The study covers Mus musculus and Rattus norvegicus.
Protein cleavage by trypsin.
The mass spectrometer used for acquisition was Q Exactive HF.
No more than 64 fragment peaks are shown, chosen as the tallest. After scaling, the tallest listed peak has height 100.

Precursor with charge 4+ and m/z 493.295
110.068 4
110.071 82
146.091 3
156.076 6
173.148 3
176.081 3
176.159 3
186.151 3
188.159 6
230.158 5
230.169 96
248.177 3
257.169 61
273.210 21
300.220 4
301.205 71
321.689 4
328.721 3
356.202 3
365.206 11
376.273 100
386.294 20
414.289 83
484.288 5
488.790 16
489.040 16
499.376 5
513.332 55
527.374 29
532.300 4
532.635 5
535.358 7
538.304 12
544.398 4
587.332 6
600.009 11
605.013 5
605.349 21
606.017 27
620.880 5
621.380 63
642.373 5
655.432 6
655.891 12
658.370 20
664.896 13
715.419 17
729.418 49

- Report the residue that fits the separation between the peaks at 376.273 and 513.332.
  The residue mass of histidine (H) is 137.059, which matches the gap of 137.059.

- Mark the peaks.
  y1 376.27
y2 513.33
y2++ 257.17
y3 642.37
y3++ 321.69
y4++ 365.21
y8++ 658.37
b1 301.21
b2 414.29
b3 527.37
b4 655.43
b6++ 535.36
b8++ 621.38
b9++ 664.90
b11+++ 532.30
y4-H2O++ 356.20
b9-H2O++ 655.89
a1 273.21
a2 386.29
a3 499.38
prec-H2O++++ 488.79
prec-NH3++++ 489.04
GK(tmt)GD internal 587.33
imm(H) 110.07
cleaved tag 230.17
b11+++ M+1 532.64

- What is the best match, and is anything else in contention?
    (tmt)-ALLQGK(tmt)GDSEHK(tmt) (confidence 99%)

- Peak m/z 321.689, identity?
  Identity of m/z 321.689: y3++ - the last 3 residues (EHK), charge 2+.

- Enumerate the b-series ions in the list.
  b1, b2, b3, b4, b6, b8, b9 and b11.

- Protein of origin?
  Myosin-9 (Myh9, Q8VDD5, Mus musculus), residues 1235 to 1246 (not unique: other genes encoding it, 1).

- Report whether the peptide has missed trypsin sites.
  1 in total, after K6.